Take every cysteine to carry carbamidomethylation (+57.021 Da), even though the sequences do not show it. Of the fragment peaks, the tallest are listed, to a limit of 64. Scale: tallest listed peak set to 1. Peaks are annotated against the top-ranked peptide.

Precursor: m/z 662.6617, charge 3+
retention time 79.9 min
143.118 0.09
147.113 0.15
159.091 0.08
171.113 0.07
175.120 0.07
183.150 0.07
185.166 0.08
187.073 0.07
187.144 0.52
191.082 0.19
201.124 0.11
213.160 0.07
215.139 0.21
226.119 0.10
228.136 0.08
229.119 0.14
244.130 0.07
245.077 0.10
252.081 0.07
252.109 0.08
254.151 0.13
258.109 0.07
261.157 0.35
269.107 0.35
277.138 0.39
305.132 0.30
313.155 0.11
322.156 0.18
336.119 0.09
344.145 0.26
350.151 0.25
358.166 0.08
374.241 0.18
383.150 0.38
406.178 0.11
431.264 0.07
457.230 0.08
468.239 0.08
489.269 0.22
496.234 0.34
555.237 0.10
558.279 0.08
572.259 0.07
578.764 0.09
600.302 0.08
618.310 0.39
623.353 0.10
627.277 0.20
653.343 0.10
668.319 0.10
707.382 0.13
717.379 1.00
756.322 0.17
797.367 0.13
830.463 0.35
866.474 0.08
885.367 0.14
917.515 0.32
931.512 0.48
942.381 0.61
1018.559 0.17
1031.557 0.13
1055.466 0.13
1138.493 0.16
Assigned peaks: 147.113: y(1), 261.157: y(2), 374.241: y(3), 489.269: y(4), 618.310: y(5), 717.379: y(6), 830.463: y(7), 931.512: y(8), 269.107: b(2), 383.150: b(3), 496.234: b(4), 627.277: b(5), 756.322: b(6), 885.367: b(7), 942.381: b(8), 1055.466: b(9), 578.764: b(10)²⁺, 244.130: y(2)-NH3, 600.302: y(5)-H2O, 305.132: b(5)-H2O²⁺, 1138.493: b(10)-H2O, 468.239: a(4), 143.118: int. GI-CO, 171.113: int. GI, 185.166: int. IV-CO, 187.073: int. EG, 187.144: int. IT-CO, 201.124: int. VE-CO, 213.160: int. IV, 215.139: int. IT, 228.136: int. NI, 229.119: int. VE, 245.077: int. ED, 252.109: int. HN, 344.145: int. VED, 457.230: int. IVED
Candidate: MHNIMEEGITIVEDLNK [near certain]
Mods: none; Chemical formula: C84H140N22O29S2; Calculated monoisotopic mass: 1984.9598 Da; Precursor mass error: +1.7 ppm; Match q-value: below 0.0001; Precursor neutral mass: 1984.963 Da; Order taken from the database: M1-H2

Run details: The protein sample was treated with trypsin for digestion. Note that fragmentation was by HCD.